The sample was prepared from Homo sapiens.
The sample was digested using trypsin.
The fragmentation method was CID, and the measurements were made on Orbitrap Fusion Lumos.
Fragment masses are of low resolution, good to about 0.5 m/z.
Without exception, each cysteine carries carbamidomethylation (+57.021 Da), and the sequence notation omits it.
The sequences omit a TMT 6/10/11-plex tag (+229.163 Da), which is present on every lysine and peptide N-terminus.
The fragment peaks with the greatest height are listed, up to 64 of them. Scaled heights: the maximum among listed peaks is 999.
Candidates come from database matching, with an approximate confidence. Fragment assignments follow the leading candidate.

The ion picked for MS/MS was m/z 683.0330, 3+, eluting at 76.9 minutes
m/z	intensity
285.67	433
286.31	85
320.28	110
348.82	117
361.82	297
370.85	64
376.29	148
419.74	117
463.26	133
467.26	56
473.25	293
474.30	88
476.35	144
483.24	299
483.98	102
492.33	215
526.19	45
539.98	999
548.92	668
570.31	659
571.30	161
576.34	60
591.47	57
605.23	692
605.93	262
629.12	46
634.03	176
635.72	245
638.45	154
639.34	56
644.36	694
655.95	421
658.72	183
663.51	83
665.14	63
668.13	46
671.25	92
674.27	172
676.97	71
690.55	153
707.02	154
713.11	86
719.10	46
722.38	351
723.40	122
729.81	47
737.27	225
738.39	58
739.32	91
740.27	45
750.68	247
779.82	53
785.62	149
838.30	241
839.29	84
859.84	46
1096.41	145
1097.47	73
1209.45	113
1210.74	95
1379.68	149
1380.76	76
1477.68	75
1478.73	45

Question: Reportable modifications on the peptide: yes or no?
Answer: Yes, list phosphorylation on S11.

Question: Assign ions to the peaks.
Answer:
376.29,y1
473.25,y2
570.31,y3
285.67,y3++
737.27,y4
838.30,y5
419.74,y5++
476.35,y6++
576.34,y8++
492.33,b7++
1096.41,b8
548.92,b8++
1209.45,b9
605.23,b9++
655.95,b10++
1477.68,b11
320.28,y4-H3PO4++
370.85,y5-H3PO4++
483.98,y7-H3PO4++
483.24,b7-H2O++
539.98,b8-H2O++
1379.68,b11-H3PO4
690.55,b11-H3PO4++
676.97,parent-H2O+++
474.30,y2 isotope
571.30,y3 isotope
738.39,y4 isotope
839.29,y5 isotope
1097.47,b8 isotope
1380.76,b11-H3PO4 isotope
1478.73,b11 isotope

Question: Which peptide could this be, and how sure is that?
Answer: HLAESESLLTS(ph)PPK
Confidence: 99%

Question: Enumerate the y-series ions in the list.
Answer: y1, y2, y3, y4, y5, y6 and y8.